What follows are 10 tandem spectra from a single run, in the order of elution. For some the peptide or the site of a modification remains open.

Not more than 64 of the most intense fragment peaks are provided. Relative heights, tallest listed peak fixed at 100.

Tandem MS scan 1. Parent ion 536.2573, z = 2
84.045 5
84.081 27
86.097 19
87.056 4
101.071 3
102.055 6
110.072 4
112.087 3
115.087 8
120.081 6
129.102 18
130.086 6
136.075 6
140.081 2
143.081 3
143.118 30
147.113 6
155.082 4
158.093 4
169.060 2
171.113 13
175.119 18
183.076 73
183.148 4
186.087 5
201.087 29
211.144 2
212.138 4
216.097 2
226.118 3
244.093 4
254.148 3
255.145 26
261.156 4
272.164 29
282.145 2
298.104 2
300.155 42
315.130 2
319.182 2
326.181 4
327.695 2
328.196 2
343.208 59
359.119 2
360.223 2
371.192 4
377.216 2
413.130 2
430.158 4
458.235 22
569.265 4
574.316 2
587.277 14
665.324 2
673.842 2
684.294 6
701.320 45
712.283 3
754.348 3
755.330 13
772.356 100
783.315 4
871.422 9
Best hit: [Acetyl]-SAVANEDAPR
Probability correct: 0.90
Other contenders: none
Molecular formula: C43H70N14O18; Cleavages seen: 7 of 9; Protein match: Phosphoenolpyruvate/phosphate translocator (Tpt1, Q84XB7); Position in protein: 60-69; Order not fixed by the main ion series: S1-A2, A8-P9
Interpreted peaks: y1 (175.119), y3 (343.208), y4 (458.235), y5 (587.277), y6 (701.320), y7 (772.356), y8 (871.422), b2 (201.087), b3 (300.155), b4 (371.192), y1-NH3 (158.093), y2-NH3 (255.145), y3-NH3 (326.181), y5-H2O (569.265), y6-NH3 (684.294), y7-H2O (754.348), y7-NH3 (755.330), b2-H2O (183.076), b3-H2O (282.145), b7-NH3 (712.283), b8-NH3 (783.315), a1 (102.055), AV-CO internal (143.118), AV internal (171.113), AN internal (186.087), NE-CO internal (216.097), NE internal (244.093), ANE internal (315.130), NED internal (359.119), ANED internal (430.158), imm E-H2O (84.045), imm N (87.056), imm R-NH3 (112.087)

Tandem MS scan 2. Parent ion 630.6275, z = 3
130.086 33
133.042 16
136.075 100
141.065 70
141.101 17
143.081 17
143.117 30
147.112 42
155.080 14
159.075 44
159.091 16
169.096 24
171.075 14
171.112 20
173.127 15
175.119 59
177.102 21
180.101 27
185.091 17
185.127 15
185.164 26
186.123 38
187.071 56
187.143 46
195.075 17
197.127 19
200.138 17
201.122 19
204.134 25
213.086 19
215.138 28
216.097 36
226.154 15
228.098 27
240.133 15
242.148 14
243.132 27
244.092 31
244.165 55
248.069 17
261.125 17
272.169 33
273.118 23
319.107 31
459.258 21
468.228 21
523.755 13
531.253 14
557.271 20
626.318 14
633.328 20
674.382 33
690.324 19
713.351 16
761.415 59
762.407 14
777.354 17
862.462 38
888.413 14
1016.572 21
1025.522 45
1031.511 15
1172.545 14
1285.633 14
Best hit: ADSC[Carbamidomethyl]AVLM[Oxidation]YTSGSTGKPK with an M+1 precursor
Probability correct: 0.90
Other contenders: none
Molecular formula: C78H129N21O29S2; Cleavages seen: 9 of 17; Protein match: Long-chain acyl-CoA synthetase 1 (U5TUL9); Position in protein: 268-285; Order not fixed by the main ion series: A1-D2, S3-V6, G12-K16
Interpreted peaks: y1 (147.112), y2 (244.165), y7 (674.382), y8 (761.415), y9 (862.462), y10 (1025.522), y11 (1172.545), y12 (1285.633), b2 (187.071), y1-NH3 (130.086), y2-H2O (226.154), a2 (159.075), SC[Carbamidomethyl]A internal (319.107), imm C(cam) (133.042), imm Y (136.075)

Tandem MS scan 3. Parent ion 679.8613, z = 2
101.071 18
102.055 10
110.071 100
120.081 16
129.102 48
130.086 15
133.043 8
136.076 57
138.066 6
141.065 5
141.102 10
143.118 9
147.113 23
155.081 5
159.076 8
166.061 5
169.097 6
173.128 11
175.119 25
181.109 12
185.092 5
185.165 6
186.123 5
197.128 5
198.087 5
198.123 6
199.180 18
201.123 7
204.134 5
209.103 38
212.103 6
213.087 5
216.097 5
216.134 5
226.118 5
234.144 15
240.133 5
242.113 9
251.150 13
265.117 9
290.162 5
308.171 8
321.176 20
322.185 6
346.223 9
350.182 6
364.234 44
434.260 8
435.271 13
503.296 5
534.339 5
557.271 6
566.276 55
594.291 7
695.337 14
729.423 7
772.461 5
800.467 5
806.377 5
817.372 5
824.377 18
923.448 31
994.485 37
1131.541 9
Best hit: LLHAVETC[Carbamidomethyl]LSSK with an M+1 precursor
Probability correct: 0.99
Other contenders: none
Molecular formula: C58H100N16O19S; Cleavages seen: 10 of 11; Protein match: T-complex protein 1 subunit delta (PTTT1_LOCUS32567, A0A8J9TGA2); Position in protein: 121-132; Order not fixed by the main ion series: none
Interpreted peaks: y1 (147.113), y2 (234.144), y3 (321.176), y4 (434.260), y5 (594.291), y6 (695.337), y7 (824.377), y8 (923.448), y9 (994.485), y10 (1131.541), y10++ (566.276), b3 (364.234), b4 (435.271), b5 (534.339), y1-H2O (129.102), y1-NH3 (130.086), y2-H2O (216.134), y10-H2O++ (557.271), b3-H2O (346.223), a2 (199.180), LS-CO internal (173.128), HA-CO internal (181.109), LS internal (201.123), HA internal (209.103), LH internal (251.150), HAV internal (308.171), LHA internal (322.185), imm E (102.055), imm H (110.071), imm C(cam) (133.043)

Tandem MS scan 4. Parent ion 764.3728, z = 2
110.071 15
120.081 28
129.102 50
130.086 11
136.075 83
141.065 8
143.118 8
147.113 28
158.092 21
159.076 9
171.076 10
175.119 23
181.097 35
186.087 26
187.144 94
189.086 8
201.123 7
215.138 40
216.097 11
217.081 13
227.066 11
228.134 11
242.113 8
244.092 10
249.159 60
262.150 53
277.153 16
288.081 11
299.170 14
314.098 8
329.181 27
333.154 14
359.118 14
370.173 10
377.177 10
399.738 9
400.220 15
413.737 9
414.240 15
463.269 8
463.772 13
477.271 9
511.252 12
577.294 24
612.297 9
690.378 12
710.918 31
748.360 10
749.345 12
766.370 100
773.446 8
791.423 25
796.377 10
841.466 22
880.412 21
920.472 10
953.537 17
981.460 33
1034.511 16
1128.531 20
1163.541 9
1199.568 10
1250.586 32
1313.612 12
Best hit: YLSENETITVDSR with an M+1 precursor
Probability correct: 0.99
Other contenders: none
Molecular formula: C64H103N17O26; Cleavages seen: 10 of 12; Protein match: Uncharacterized protein (PHATRDRAFT_45624, B7FYB3); Position in protein: 215-227; Order not fixed by the main ion series: Y1-L2, T9-V10
Interpreted peaks: y1 (175.119), y2 (262.150), y3 (377.177), y5 (577.294), y6 (690.378), y7 (791.423), y8 (920.472), y9 (1034.511), y10 (1163.541), y11 (1250.586), b2 (277.153), y1-NH3 (158.092), a2 (249.159), imm Y (136.075)

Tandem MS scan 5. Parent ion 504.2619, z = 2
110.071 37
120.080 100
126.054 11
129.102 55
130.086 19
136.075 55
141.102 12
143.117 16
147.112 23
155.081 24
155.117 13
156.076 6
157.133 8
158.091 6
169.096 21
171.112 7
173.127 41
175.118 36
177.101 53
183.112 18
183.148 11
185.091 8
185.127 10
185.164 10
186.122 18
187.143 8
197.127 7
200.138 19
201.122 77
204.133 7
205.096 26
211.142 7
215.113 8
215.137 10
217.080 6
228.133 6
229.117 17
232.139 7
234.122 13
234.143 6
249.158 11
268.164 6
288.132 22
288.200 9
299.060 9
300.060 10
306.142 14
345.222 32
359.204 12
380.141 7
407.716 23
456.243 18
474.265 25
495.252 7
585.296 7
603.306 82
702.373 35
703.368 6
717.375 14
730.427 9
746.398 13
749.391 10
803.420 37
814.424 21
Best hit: GFTVEE[Carbamidomethyl]LR
Probability correct: 0.70
Other contenders: none
Interpreted peaks: y1 (175.118), y2 (288.200), y3 (474.265), y4 (603.306), y5 (702.373), y6 (803.420), b2 (205.096), b3 (306.142), y1-NH3 (158.091), y4-H2O (585.296), b3-H2O (288.132), a2 (177.101), precursor-H2O++ (495.252), imm F (120.080)

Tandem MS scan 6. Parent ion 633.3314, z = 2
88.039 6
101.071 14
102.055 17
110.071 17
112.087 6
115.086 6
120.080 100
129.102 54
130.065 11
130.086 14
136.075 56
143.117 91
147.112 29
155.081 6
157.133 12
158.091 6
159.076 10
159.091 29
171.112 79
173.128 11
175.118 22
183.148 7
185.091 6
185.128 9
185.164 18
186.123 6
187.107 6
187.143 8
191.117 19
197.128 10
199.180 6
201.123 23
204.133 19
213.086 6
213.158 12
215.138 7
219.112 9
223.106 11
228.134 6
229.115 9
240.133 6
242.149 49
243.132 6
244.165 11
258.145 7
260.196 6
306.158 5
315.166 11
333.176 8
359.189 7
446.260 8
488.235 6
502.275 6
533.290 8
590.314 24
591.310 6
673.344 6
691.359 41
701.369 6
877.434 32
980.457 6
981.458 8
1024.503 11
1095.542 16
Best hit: AVAFWTGSLEGK
Probability correct: 0.99
Other contenders: none
Molecular formula: C59H88N14O17; Cleavages seen: 10 of 11; Protein match: Iron starvation induced protein (ISIP2A, B7FYL2); Position in protein: 299-310; Peptide ends: one end was not made by the enzyme; Order not fixed by the main ion series: A1-V2
Interpreted peaks: y1 (147.112), y2 (204.133), y3 (333.176), y4 (446.260), y5 (533.290), y6 (590.314), y7 (691.359), y8 (877.434), y9 (1024.503), y10 (1095.542), b2 (171.112), b3 (242.149), y1-H2O (129.102), y1-NH3 (130.086), y2-H2O (186.123), y2-NH3 (187.107), y3-H2O (315.166), y7-H2O (673.344), a2 (143.117), TG internal (159.076), SL-CO internal (173.128), AF-CO internal (191.117), SL internal (201.123), LE-CO internal (215.138), AF internal (219.112), GSL-H2O internal (240.133), LE internal (243.132), GSL internal (258.145), TGSL internal (359.189), imm E (102.055), imm F (120.080), imm W (159.091)

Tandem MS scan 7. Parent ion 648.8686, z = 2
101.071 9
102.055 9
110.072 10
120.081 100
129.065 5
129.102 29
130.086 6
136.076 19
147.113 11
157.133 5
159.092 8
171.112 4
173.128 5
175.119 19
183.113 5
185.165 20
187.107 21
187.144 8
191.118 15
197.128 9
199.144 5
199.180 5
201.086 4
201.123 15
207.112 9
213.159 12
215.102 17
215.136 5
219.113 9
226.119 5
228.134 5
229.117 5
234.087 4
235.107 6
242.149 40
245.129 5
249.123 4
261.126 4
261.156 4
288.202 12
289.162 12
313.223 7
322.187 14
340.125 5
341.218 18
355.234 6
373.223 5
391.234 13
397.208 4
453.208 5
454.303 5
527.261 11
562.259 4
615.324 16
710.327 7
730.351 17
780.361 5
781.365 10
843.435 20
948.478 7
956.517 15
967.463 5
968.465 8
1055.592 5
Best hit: GAIVLIDAH[Oxidation]PFK
Probability correct: 0.75
Other contenders: none
Interpreted peaks: y1 (147.113), y3 (391.234), y5 (615.324), y6 (730.351), y7 (843.435), y8 (956.517), y9 (1055.592), b2 (129.065), b3 (242.149), b4 (341.218), b5 (454.303), y1-H2O (129.102), y1-NH3 (130.086), y3-H2O (373.223), y4-NH3 (527.261), a2 (101.071), a4 (313.223), IV-CO internal (185.165), ID-CO internal (201.123), IV internal (213.159), ID internal (229.117), PF internal (245.129), DAH[Oxidation] internal (340.125), IDAH[Oxidation] internal (453.208), imm H (110.072), imm F (120.081)

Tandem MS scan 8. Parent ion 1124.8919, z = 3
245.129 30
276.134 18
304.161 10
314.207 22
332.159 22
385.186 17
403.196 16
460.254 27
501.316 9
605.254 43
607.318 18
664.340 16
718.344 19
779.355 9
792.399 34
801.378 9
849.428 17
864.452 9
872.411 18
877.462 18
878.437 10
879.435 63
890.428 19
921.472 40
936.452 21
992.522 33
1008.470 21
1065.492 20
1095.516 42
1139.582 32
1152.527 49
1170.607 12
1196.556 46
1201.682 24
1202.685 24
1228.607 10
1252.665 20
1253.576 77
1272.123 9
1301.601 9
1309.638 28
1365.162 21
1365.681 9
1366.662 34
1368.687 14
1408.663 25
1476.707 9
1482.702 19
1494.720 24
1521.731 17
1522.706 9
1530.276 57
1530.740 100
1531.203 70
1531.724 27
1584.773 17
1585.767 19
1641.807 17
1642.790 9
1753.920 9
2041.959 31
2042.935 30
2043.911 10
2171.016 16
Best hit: TLVPFSASDITAKGDEVFQLTSE[Carbamidomethyl]SGQFGVER
Probability correct: 0.35
Other contenders: none
Interpreted peaks: y2 (304.161), y4 (460.254), y5 (607.318), y7 (792.399), y8 (879.435), y9 (1065.492), y10 (1152.527), y11 (1253.576), y12 (1366.662), y13 (1494.720), y14 (1641.807), y18 (2041.959), b3 (314.207), y6-NH3 (718.344), y13-H2O (1476.707), y28-NH3++ (1521.731), PFS internal (332.159), PFSA internal (403.196), PFSASD internal (605.254)

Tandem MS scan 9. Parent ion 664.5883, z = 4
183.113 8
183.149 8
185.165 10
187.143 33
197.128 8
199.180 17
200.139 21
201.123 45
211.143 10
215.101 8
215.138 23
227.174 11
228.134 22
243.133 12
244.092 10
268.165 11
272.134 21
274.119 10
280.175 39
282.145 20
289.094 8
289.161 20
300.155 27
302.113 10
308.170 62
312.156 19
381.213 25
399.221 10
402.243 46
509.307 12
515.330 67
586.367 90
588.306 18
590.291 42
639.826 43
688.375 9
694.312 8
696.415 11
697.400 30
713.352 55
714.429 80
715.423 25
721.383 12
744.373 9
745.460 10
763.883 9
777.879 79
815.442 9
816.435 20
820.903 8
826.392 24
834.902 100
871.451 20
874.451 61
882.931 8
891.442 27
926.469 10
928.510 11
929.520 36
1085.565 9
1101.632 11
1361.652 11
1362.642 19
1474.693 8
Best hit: H[Carbamidomethyl]IEQELTRDVFENLC[Carbamidomethyl]QALINR
Probability correct: 0.65
Other contenders: [Carbamidomethyl]-HIEQELTRDVFENLC[Carbamidomethyl]QALINR (confidence 0.05)
Same sequence; the site is what is uncertain.
Interpreted peaks for the leading candidate: y2 (289.161), y3 (402.243), y4 (515.330), y5 (586.367), y6 (714.429), y7 (874.451), b2 (308.170), b5 (694.312), b9++ (590.291), b10++ (639.826), b11++ (713.352), b12++ (777.879), b13++ (834.902), b14++ (891.442), y2-NH3 (272.134), y6-NH3 (697.400), b13-NH3++ (826.392), b14-NH3++ (882.931), a2 (280.175), LT-CO internal (187.143), LT-H2O internal (197.128), LI-CO internal (199.180), NL-CO internal (200.139), DV internal (215.101), LT internal (215.138), LI internal (227.174), NL internal (228.134), IE internal (243.133), EN internal (244.092), LC[Carbamidomethyl] internal (274.119), C[Carbamidomethyl]Q internal (289.094)

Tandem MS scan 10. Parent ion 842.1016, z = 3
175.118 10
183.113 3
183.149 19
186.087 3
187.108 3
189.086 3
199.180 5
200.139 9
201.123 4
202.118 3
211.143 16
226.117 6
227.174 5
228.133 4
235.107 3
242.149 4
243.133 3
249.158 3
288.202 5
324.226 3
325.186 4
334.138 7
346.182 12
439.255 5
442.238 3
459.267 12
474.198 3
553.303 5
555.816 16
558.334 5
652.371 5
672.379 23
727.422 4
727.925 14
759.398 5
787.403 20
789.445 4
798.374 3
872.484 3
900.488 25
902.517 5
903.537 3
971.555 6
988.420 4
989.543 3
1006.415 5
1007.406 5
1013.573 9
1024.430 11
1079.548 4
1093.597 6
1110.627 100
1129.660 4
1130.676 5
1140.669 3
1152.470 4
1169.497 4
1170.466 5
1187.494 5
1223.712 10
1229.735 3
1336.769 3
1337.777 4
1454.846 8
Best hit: STYSANGSGQAYIIPLLDNVIGNR with an M+1 precursor
Probability correct: 0.99
Other contenders: none
Molecular formula: C110H175N31O37; Cleavages seen: 13 of 23; Protein match: Uncharacterized protein (PTTT1_LOCUS34366, A0A8J9X942); Position in protein: 51-74; Order not fixed by the main ion series: S1-T2, Y3-A11, G22-N23
Interpreted peaks: y1 (175.118), y3 (346.182), y4 (459.267), y5 (558.334), y6 (672.379), y7 (787.403), y8 (900.488), y9 (1013.573), y10 (1110.627), y10++ (555.816), y11 (1223.712), b2 (189.086), b11 (1024.430), b12 (1187.494), y4-NH3 (442.238), y10-NH3 (1093.597), b3-H2O (334.138), b11-H2O (1006.415), b11-NH3 (1007.406), b12-NH3 (1170.466), IP-CO internal (183.149), AN internal (186.087), II-CO internal (199.180), IP internal (211.143), II internal (227.174), AY internal (235.107), IIP internal (324.226), PLLD internal (439.255)

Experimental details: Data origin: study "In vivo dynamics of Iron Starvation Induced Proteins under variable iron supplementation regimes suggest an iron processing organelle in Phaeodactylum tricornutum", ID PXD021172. The sample was prepared from Phaeodactylum tricornutum. Recorded for this sample: material: cells. Cleaved with trypsin. Data were collected on Q Exactive Plus.